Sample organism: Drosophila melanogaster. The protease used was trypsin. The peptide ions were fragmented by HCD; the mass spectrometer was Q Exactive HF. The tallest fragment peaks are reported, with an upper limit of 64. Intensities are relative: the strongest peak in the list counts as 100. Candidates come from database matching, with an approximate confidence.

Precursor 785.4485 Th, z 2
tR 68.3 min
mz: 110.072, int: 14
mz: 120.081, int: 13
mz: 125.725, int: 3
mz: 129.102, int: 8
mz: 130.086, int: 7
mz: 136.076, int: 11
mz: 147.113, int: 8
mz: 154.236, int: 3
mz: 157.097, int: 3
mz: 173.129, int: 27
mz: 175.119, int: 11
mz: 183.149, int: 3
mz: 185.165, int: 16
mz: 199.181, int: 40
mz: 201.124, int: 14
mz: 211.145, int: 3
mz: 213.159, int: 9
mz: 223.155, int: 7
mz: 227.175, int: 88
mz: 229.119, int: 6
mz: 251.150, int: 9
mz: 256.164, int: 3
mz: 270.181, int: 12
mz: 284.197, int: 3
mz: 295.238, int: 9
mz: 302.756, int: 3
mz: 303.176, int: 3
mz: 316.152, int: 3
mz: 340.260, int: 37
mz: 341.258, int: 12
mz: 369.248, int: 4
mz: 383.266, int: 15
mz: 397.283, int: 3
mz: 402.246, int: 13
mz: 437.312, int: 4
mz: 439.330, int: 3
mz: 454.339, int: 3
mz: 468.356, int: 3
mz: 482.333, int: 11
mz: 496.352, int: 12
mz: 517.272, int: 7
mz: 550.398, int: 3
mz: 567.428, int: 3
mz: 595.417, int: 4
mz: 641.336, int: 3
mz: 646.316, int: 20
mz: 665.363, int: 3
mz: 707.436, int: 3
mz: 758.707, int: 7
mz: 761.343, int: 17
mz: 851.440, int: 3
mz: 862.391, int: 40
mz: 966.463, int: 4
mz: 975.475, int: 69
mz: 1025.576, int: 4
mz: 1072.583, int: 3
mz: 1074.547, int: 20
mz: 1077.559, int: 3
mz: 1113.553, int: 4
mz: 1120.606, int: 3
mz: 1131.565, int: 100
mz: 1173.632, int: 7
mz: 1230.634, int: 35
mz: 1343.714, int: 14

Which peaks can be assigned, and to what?
ion	m/z
internal VG-CO	129.10
internal VG	157.10
y(1)	175.12
internal LV-CO	185.17
a(2)	199.18
internal LV	213.16
b(2)	227.18
internal VGV	256.16
internal LVG	270.18
y(2)	303.18
b(3)	340.26
internal LVGV	369.25
internal LLVG	383.27
y(3)	402.25
b(4)	439.33
a(5)	468.36
b(5)	496.35
y(4)	517.27
b(6)	595.42
y(5)	646.32
y(6)	761.34
y(7)	862.39
y(8)	975.48
y(9)	1074.55
y(10)-H2O	1113.55
y(10)	1131.57
y(11)	1230.63
y(12)	1343.71

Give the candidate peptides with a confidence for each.
LLLVGVLTDEDVQR, probability 99%

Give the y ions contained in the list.
y1, y2, y3, y4, y5, y6, y7, y8, y9, y10, y11 and y12.

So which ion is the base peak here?
Ion: y(10). m/z: 1131.565. Corresponds to the last 10 residues (GVLTDEDVQR), charge 1+.